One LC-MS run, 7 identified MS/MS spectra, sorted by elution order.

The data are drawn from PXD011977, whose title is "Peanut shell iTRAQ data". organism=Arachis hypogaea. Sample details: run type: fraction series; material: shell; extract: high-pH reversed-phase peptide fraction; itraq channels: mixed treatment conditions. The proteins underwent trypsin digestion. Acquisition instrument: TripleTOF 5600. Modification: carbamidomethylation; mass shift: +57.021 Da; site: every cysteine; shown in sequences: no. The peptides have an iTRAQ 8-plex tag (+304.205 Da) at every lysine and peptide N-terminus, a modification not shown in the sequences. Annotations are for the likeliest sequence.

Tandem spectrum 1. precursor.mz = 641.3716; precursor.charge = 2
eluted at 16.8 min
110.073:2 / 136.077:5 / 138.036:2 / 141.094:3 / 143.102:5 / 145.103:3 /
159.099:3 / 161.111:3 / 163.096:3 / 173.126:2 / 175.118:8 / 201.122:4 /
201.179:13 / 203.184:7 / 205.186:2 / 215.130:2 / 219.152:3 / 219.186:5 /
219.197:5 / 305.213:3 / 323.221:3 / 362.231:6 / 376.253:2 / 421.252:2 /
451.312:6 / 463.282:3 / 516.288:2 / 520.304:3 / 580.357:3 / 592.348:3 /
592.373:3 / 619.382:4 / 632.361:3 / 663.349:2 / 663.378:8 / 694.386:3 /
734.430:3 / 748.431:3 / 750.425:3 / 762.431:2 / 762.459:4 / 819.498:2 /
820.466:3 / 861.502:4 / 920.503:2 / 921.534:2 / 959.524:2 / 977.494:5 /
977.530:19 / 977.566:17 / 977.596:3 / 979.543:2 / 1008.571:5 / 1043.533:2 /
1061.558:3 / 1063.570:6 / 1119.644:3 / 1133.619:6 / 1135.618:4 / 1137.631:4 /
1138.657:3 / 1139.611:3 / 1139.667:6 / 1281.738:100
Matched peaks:
y1	175.118
y3	421.252
y5	619.382
y6	748.431
y8	920.503
b1	362.231
b2	463.282
b4	663.349
b5	762.431
b6	861.502
b7	1008.571
a5	734.430
parent-H2O^2	632.361
parent	1281.738
intact tag	305.213
Match: GTAEVVFVR - 90%
Bonds covered: 8 of 8

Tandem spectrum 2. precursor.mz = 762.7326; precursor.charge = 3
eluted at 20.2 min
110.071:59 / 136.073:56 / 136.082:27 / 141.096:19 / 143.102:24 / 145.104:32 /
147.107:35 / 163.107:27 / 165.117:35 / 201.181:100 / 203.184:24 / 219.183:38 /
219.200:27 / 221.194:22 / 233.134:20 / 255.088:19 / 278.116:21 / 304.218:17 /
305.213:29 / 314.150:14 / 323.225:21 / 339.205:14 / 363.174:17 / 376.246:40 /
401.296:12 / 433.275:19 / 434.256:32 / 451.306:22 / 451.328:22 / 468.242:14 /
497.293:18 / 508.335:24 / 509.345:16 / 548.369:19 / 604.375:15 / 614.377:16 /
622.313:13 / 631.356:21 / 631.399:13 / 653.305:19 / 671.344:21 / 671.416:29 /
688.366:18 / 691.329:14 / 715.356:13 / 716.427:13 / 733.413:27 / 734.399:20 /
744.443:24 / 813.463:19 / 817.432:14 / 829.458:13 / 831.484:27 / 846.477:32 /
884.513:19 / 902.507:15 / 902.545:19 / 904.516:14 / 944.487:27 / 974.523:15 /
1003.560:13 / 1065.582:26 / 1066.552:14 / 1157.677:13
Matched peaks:
y1	451.306
y2	508.335
y3	671.416
y5	829.458
y6	944.487
b1	376.246
b2	433.275
b4	631.356
b5	744.443
b6	831.484
b7	902.507
b8	1065.582
b6-H2O	813.463
b7-H2O	884.513
imm Y	136.073
Match: AGPTLSAYNYDSAYGK - 99%
Bonds covered: 12 of 15

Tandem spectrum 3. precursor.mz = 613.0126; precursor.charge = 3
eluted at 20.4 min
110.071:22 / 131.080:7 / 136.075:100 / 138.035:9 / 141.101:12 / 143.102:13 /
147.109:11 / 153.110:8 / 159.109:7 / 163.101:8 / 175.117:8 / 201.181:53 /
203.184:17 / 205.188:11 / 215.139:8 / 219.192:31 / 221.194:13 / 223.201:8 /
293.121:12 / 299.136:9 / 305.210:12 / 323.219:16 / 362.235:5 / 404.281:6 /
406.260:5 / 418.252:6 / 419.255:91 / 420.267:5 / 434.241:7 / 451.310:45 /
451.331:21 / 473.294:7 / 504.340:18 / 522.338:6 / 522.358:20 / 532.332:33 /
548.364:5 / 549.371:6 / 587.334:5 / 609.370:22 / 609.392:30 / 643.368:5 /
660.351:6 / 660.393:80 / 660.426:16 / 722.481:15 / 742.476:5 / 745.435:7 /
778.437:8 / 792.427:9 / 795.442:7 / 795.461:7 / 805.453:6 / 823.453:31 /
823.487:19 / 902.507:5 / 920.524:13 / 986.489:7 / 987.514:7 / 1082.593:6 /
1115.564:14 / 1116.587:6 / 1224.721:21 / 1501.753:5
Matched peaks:
y1	451.310
y2	522.358
y3	609.392
y4	722.481
b1	419.255
b2	532.332
b3	660.393
b4	823.453
b6	1115.564
b3-NH3	643.368
b4-H2O	805.453
a2	504.340
a4	795.461
imm Y	136.075
intact tag	305.210
Match: NLQYYEISAK - 99%
Bonds covered: 8 of 9

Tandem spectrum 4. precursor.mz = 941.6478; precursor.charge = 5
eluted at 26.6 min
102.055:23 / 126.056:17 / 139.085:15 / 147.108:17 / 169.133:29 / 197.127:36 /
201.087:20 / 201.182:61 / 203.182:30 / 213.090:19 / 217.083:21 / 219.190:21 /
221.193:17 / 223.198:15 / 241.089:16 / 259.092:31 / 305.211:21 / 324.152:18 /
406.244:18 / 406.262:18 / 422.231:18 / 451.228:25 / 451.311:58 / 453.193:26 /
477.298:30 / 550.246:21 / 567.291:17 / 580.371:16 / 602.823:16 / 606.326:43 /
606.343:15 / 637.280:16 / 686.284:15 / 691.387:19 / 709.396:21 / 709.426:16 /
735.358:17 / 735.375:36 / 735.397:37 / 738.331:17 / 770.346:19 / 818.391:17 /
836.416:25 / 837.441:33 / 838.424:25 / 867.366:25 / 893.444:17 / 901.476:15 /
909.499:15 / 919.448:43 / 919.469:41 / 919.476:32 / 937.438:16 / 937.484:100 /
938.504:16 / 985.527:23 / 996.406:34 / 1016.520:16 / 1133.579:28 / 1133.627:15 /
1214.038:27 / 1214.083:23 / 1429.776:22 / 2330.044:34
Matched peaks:
y1	451.311
y2	580.371
y3	709.396
y5	985.527
y18	2330.044
y19^2	1214.038
b1	406.262
b2	477.298
b3	606.343
b4	735.375
b5	836.416
b6	937.484
b8	1133.579
y3-H2O	691.387
b6-H2O	919.469
b7-H2O	1016.520
b12-H2O	1429.776
int PPE	324.152
int PPPEES	637.280
imm E	102.055
intact tag	305.211
Match: TAEETTPVAATAAEESSEVVPPPEESTEEQSSGSFEEEK - 90%
Bonds covered: 13 of 38

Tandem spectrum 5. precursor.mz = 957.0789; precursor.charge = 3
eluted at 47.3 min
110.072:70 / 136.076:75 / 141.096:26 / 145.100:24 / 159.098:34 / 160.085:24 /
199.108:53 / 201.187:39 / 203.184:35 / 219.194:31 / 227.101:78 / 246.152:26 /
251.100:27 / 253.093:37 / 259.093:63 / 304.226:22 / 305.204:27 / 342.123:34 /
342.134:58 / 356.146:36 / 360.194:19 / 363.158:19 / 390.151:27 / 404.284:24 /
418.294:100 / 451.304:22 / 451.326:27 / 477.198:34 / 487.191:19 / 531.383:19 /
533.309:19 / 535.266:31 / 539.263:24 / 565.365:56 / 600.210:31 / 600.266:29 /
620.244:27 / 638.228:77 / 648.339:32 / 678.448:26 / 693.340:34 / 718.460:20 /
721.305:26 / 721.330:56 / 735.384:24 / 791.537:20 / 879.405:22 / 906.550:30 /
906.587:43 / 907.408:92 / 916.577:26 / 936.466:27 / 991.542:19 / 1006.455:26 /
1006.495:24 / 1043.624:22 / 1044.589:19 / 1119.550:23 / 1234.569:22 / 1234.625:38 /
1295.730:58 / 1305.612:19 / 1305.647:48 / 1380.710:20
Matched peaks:
y5	638.228
b2	535.266
b4	721.330
b5	907.408
b6	1006.495
b7	1119.550
b8	1234.569
b9	1305.612
imm Y	136.076
Match: DDGEWVLDAPEEEDMPVPEDYD - 90%
Bonds covered: 8 of 21

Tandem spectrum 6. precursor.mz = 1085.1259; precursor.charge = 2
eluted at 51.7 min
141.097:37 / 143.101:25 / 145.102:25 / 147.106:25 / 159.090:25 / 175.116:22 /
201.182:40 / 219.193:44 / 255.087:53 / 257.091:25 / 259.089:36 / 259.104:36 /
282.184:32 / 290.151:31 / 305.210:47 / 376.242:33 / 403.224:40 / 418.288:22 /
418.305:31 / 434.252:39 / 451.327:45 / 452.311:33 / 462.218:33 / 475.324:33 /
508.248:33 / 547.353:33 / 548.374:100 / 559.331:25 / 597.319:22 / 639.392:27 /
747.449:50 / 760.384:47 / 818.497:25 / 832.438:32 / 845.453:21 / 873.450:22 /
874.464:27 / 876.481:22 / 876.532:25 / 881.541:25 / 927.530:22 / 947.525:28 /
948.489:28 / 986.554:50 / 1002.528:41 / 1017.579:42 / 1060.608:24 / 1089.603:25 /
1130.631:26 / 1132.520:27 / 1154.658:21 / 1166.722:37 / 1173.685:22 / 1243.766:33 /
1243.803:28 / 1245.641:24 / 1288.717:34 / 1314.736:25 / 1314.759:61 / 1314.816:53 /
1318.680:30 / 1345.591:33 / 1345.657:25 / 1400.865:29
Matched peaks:
y3	639.392
b1	418.288
b4	747.449
b5	876.481
b6	947.525
b7	1060.608
b8	1173.685
b9	1288.717
intact tag	305.210
Match: LTLDEALLDLESTK - 90%
Bonds covered: 8 of 13

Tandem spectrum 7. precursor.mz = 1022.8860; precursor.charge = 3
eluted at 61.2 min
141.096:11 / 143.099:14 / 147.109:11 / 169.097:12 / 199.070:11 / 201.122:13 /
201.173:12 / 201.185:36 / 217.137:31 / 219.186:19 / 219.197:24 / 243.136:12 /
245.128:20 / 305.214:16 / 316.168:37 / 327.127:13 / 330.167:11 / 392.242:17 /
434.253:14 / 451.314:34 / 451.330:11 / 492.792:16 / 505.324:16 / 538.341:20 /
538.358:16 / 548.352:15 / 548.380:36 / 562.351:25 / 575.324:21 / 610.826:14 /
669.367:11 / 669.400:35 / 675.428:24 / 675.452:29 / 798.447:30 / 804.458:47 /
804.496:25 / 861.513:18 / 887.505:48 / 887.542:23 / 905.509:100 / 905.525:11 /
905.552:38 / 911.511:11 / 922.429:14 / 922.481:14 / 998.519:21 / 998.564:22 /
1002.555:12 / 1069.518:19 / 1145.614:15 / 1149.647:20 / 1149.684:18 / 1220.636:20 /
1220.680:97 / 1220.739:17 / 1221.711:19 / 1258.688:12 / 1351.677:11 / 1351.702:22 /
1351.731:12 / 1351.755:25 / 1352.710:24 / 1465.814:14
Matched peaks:
y1	451.314
y2	538.358
y3	669.400
y4	798.447
y5	911.511
y6	998.564
y7	1145.614
y8	1258.688
b1	392.242
b2	505.324
b3	562.351
b4	675.428
b6	905.525
b8	1149.647
b9	1220.680
b10	1351.731
b6-H2O	887.505
int PFA	316.168
int SEL	330.167
intact tag	305.214
Match: SLGLETPFAMIAGSELFSLEMSK - 99%
Bonds covered: 16 of 22